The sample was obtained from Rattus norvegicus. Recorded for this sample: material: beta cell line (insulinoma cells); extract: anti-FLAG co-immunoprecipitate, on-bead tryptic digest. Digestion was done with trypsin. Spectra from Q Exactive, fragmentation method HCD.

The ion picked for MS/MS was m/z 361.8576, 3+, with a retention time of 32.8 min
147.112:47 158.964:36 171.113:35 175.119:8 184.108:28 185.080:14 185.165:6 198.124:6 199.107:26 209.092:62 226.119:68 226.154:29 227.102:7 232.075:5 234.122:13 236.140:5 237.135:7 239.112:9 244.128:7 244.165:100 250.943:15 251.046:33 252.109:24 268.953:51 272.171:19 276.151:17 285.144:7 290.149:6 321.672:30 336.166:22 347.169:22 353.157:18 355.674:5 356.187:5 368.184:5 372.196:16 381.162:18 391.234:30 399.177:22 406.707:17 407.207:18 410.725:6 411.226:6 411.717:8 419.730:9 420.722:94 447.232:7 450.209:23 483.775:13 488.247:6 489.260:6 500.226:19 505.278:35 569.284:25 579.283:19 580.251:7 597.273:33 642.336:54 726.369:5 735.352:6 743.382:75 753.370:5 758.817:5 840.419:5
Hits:
#1 DKPTHNFPK [99%]
PTMs: none
Elemental formula: C49H74N14O14
Precursor mass error: +0.1 ppm
Backbone bonds with an ion: 7 of 8
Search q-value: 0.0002
From protein: 6-phosphofructo-2-kinase/fructose-2,6-bisphosphatase 2 (Pfkfb2, Q9JJH5)
Protein positions: 450-458
Observed mass: 1082.551 Da
Stretches of unproven order: D1-K2
Peaks accounted for: y1 (147.112), internal-PT-CO (171.113), internal-PT (199.107), b2-H2O (226.119), y2-H2O (226.154), b2-NH3 (227.102), internal-TH (239.112), b2 (244.128), y2 (244.165), internal-HN (252.109), b5²⁺ (290.149), y5²⁺ (321.672), internal-PTH (336.166), b6²⁺ (347.169), internal-THN (353.157), p-NH3³⁺ (356.187), y6²⁺ (372.196), y3 (391.234), internal-HNF (399.177), y7-H2O²⁺ (411.717), y7²⁺ (420.722), internal-PTHN (450.209), y4-NH3 (488.247), internal-THNF (500.226), y4 (505.278), b5 (579.283), y5 (642.336), y6 (743.382)